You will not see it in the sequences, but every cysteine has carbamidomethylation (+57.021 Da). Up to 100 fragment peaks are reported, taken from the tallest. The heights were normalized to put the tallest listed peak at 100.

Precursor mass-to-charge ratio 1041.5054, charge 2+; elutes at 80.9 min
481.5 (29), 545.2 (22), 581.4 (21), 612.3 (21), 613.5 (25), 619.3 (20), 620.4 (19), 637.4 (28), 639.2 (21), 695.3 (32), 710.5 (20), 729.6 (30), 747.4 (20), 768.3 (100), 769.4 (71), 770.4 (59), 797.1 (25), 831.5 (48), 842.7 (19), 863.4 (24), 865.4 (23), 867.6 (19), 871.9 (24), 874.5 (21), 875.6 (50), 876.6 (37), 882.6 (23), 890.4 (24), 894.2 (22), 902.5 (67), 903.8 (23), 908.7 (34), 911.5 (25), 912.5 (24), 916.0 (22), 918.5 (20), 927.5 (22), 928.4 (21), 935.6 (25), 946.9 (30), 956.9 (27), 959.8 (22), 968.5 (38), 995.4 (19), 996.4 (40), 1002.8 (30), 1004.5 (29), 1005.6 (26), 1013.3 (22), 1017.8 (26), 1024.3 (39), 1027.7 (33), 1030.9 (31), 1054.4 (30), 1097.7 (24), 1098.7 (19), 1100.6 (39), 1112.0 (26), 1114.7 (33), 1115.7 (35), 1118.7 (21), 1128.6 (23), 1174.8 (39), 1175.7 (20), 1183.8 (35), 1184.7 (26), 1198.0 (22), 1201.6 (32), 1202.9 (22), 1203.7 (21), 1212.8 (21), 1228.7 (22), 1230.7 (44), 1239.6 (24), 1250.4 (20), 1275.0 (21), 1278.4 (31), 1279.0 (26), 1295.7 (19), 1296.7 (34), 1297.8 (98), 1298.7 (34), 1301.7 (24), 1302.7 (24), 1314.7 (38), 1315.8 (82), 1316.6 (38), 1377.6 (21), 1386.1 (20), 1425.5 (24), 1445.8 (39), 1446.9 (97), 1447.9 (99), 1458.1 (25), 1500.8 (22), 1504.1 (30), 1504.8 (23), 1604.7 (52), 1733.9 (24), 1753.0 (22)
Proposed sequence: FAIHTSALDSASIMGTFQQG 90%
Molecular formula: C91H140N24O30S
Share of listed intensity explained: 14%
Bond coverage: 5 of 19
Order not shown by the fragments: F1-S6, A7-A11, G15-G20
Annotated peaks:
768.3: y7
1445.8: b14
1314.7: b13
968.5: y9
1296.7: b13-H2O
1114.7: b11
1201.6: b12
637.4: y6
863.4: y8-H2O
1425.5: y14
619.3: y6-H2O
710.5: b7-H2O

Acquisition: The sample comes from Cutibacterium granulosum DSM 20700. The protease used was trypsin. These are CID spectra acquired on Orbitrap Fusion Lumos. Fragment tolerance: 0.5 m/z.